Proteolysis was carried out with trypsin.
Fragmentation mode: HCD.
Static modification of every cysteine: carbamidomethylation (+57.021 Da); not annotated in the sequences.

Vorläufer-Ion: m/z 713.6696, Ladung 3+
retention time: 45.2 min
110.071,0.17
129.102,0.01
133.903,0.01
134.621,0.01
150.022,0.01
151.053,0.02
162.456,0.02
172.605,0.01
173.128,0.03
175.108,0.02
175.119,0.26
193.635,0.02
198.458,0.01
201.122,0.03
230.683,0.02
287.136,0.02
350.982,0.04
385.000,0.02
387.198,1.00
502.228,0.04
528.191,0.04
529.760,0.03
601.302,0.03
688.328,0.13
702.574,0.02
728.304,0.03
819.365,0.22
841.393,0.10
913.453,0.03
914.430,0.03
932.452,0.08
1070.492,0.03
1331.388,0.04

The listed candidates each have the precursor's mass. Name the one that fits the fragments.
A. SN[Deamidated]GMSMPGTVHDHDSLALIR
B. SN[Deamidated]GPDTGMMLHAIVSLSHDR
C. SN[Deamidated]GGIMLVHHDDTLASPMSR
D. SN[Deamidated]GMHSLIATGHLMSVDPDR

Option D. b and y ions with a match: 1 for A, 1 for B, 1 for C and 11 for D.

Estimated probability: 0.99
Labelled peaks: y3 (387.198); y1 (175.119); y7 (819.365); imm(H) (110.071); y6 (688.328); b8 (841.393); y8 (932.452); y4 (502.228); b5 (528.191); b11 (1070.492); y8-H2O (914.430); SL-CO internal (173.128); b7 (728.304); SL internal (201.122); y5 (601.302)